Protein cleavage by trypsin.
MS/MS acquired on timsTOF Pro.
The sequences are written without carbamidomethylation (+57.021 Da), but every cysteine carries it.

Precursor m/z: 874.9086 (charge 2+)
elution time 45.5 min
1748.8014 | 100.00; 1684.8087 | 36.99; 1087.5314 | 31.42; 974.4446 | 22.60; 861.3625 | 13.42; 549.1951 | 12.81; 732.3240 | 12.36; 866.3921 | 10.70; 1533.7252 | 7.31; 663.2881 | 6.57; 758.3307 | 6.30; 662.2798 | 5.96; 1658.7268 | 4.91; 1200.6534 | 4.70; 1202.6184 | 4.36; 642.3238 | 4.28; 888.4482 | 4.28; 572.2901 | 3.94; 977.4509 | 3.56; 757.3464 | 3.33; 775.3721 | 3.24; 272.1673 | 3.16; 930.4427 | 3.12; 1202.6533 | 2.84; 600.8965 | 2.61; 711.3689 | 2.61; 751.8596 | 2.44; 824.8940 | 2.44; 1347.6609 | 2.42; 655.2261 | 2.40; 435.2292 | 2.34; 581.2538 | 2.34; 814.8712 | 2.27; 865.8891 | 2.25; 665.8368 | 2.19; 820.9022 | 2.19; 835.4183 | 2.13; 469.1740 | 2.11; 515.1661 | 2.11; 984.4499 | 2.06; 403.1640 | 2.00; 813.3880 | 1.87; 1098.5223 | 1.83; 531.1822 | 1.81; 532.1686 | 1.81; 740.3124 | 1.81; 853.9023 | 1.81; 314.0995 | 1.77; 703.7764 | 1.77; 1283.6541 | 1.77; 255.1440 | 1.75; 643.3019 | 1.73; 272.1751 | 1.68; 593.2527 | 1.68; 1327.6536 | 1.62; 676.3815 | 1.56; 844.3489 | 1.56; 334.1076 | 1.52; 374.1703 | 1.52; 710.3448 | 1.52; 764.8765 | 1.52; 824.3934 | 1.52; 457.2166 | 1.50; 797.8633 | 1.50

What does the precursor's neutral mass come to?
The neutral mass is 1747.803 Da, from (m/z − 1.00728) × 2.

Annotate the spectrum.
[(272.18, "y2"), (435.23, "y3"), (572.29, "y4"), (732.32, "y5"), (861.36, "y6"), (974.44, "y7"), (1087.53, "y8"), (1347.66, "y10"), (1533.73, "y12"), (824.39, "y13^2+"), (549.20, "b5"), (662.28, "b6"), (775.37, "b7"), (888.45, "b8"), (255.14, "y2-17"), (844.35, "y6-17"), (1283.65, "y10-64"), (314.10, "b3-17"), (531.18, "b5-18"), (532.17, "b5-17"), (711.37, "b7-64"), (757.35, "b7-18"), (758.33, "b7-17"), (865.89, "prec-18^2+"), (866.39, "prec-17^2+"), (1748.80, "prec"), (334.11, "int DAM[Oxidation]"), (403.16, "int IEC"), (824.89, "y13^2+ isotope")]

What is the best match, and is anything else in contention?
* TNDAM[Oxidation]IIIECHYPR (99%)

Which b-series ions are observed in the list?
b5, b6, b7 and b8.

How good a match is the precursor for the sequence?
The mass error is +0.3 ppm, as the calculated m/z is 874.9084.

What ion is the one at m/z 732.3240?
Peak at m/z 732.3240, assigned y5: the last 5 residues (CHYPR), charge 1+.

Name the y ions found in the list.
y2, y3, y4, y5, y6, y7, y8, y10, y12 and y13.